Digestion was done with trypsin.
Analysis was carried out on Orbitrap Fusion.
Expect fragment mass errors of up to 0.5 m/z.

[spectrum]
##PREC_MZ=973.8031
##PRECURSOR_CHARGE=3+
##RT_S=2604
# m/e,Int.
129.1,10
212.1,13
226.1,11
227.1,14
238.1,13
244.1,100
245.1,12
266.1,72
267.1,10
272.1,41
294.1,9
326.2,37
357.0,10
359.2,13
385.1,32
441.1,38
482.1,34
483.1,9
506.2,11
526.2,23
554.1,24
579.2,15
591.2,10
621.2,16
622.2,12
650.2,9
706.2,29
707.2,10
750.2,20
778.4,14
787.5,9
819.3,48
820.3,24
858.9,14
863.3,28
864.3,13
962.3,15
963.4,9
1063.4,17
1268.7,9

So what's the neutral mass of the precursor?
With 1.00728 as the proton mass, (m/z − 1.00728) × 3 = 2918.387 Da.

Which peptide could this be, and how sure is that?
[-17.0265]-QC[+57.0215]LPPAPEVDIPIDAEQTVLEDFDPK, probability 99%

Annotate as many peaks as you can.
y1-H2O = 129.1, y2-H2O = 226.1, y2-NH3 = 227.1, y2 = 244.1, b2 = 272.1, a3 = 357.0, y3 = 359.2, b3 = 385.1, b4 = 482.1, b4 iso1 = 483.1, y4 = 506.2, b5 = 579.2, y5 = 621.2, b6 = 650.2, y6 = 750.2, y15++ = 858.9, y7 = 863.3, y7 iso1 = 864.3, y8 = 962.3, y8 iso1 = 963.4, y9 = 1063.4